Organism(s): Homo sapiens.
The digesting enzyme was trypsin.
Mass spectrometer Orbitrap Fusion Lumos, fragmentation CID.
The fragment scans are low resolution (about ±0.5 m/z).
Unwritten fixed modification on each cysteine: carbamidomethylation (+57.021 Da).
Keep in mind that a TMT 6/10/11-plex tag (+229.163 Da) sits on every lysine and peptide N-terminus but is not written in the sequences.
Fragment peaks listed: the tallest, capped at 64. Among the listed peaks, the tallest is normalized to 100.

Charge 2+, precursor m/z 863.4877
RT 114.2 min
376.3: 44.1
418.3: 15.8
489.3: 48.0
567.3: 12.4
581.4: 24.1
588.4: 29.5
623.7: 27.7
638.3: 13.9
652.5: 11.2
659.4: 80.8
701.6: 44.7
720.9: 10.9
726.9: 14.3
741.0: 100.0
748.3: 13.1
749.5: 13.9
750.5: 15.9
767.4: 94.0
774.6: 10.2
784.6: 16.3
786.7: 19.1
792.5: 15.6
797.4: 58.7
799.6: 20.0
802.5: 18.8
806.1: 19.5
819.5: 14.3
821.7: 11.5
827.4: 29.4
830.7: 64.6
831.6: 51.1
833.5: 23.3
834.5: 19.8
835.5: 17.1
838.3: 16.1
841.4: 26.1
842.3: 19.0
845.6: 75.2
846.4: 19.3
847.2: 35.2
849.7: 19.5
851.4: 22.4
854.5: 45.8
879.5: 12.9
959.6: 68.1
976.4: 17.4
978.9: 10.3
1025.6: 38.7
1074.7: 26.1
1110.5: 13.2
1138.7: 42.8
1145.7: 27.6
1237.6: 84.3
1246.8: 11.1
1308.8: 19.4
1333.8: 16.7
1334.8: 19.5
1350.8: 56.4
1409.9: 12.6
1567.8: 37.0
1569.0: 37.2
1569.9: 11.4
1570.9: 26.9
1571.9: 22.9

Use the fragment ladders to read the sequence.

Since the precursor at m/z 863.4877 has charge 2+, its neutral mass is 1724.961 Da.

y ladder as read from the C-terminus, with water plus a proton (19.018) as the base:
y1 376.3: +357.3 = K(+229.16)
y2 489.3: +113.0 = L/I
y3 588.4: +99.1 = V
y4 701.6: +113.2 = L/I
y5 830.7: +129.1 = E
y6 959.6: +128.9 = E
y7 1074.7: +115.1 = D
y8 1145.7: +71.0 = A
y9 1308.8: +163.1 = Y
y10 1409.9: +101.1 = T
Step from the last y ion to MH+: 316.1 = S with the terminal +229.16

b ions, from the N-terminus, starting at a proton (1.007):
b2 418.3: +417.3 = a gap that fits G + M, or S + T, after taking off the terminal +229.16 (order open)
b3 581.4: +163.1 = Y
b4 652.5: +71.1 = A
b5 767.4: +114.9 = D
b7 1025.6: +258.2 = maybe E + E
b8 1138.7: +113.1 = L/I
b9 1237.6: +98.9 = V
b10 1350.8: +113.2 = L/I
From the last b ion to the whole peptide (MH+ - H2O): 357.2 = K(+229.16)

Answer: the peptide is STYADEELVIK, with calculated mass 1724.960 Da. The masses do not tell L from I, so that choice is not read from the ladders.

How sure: confident
Explained peaks: {"y1": 376.3, "y2": 489.3, "y3": 588.4, "y4": 701.6, "y5": 830.7, "y6": 959.6, "y7": 1074.7, "y8": 1145.7, "y9": 1308.8, "y10": 1409.9, "b2": 418.3, "b3": 581.4, "b4": 652.5, "b5": 767.4, "b7": 1025.6, "b8": 1138.7, "b9": 1237.6, "b10": 1350.8, "b5-H2O": 749.5, "parent-H2O++": 854.5}